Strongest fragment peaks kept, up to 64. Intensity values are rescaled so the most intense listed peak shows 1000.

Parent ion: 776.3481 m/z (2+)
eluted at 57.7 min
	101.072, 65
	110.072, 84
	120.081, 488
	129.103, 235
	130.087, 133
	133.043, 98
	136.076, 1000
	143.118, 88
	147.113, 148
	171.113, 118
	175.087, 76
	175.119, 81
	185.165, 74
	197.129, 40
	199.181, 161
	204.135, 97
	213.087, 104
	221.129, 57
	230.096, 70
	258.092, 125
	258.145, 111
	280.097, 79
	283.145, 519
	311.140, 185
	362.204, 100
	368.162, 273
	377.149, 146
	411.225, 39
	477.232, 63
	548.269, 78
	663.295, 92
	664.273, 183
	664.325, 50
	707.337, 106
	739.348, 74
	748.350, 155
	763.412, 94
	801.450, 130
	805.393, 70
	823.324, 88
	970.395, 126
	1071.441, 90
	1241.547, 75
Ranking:
  YFGLTFC(cam)DADSQK (0.99)
Modifications: carbamidomethylation on C7
Molecular formula: C69H98N16O23S
Theoretical neutral mass: 1550.6711 Da
Explained intensity: 67%
Bond coverage: 10 of 12
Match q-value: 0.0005
Taxon: Equus caballus
Peptide ends: one end was not made by the enzyme
Stretches of unproven order: Y1-F2, S11-Q12
Annotated peaks:
147.113  y1
362.204  y3
477.232  y4
548.269  y5
663.295  y6
823.324  y7
970.395  y8
1071.441  y9
1241.547  y11
311.140  b2
368.162  b3
129.103  y1-H2O
130.087  y1-NH3
258.145  y2-NH3
283.145  a2
143.118  GL-CO internal
171.113  GL internal
101.072  imm Q
120.081  imm F
133.043  imm C(cam)
136.076  imm Y

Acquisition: Source species: Equus caballus. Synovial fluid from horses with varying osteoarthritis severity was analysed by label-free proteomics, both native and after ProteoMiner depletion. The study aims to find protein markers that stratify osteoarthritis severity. Conditions of this sample: material: synovial fluid; extract: ProteoMiner depleted. The digesting enzyme was trypsin. Spectra from Q Exactive.